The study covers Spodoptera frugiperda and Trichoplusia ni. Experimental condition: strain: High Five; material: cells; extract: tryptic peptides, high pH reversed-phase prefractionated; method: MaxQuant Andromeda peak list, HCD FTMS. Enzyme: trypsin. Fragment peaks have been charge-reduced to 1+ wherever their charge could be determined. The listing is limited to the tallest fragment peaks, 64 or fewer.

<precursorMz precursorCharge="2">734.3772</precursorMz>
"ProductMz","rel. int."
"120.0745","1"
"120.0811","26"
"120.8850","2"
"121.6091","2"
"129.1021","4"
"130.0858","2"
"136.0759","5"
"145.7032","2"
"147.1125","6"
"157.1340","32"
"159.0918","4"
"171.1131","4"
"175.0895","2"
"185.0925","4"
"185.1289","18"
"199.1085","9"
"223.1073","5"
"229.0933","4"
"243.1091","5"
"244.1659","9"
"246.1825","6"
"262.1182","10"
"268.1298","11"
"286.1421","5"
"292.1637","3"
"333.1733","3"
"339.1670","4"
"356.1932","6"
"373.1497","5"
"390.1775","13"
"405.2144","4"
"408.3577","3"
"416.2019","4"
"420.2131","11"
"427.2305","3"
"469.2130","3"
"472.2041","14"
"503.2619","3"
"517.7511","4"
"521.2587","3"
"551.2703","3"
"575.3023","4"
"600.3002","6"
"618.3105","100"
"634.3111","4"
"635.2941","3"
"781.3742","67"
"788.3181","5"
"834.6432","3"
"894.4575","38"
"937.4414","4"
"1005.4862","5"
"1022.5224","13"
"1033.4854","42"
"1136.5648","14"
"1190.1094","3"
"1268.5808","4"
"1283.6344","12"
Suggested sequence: AIFNQLYPTSADK
Reliability: secure, 99%
Modifications: none
Formula: C67H102N16O21
Calculated monoisotopic mass: 1466.7405 Da
Share of listed intensity explained: 76%
Cleavages seen: 10 of 12
Neutral mass: 1466.740 Da
Annotation:
147.1125	y1 +K
333.1733	y3 +AD
420.2131	y4 +S
521.2587	y5 +T
618.3105	y6 +P
781.3742	y7 +Y
894.4575	y8 +L
1022.5224	y9 +Q
1136.5648	y10 +N
1283.6344	y11 +F
185.1289	b2 +AI
129.1021	y1-18
130.0858	y1-17
600.3002	y6-18
1005.4862	y9-17
157.1340	a2
171.1131	int PT-28
199.1085	int PT
243.1091	int NQ
262.1182	int FN
268.1298	int PTS-18
286.1421	int PTS
356.1932	int NQL
390.1775	int FNQ
405.2144	int QLY
472.2041	int PTSAD
503.2619	int IFNQ
120.0811	imm(F)
136.0759	imm(Y)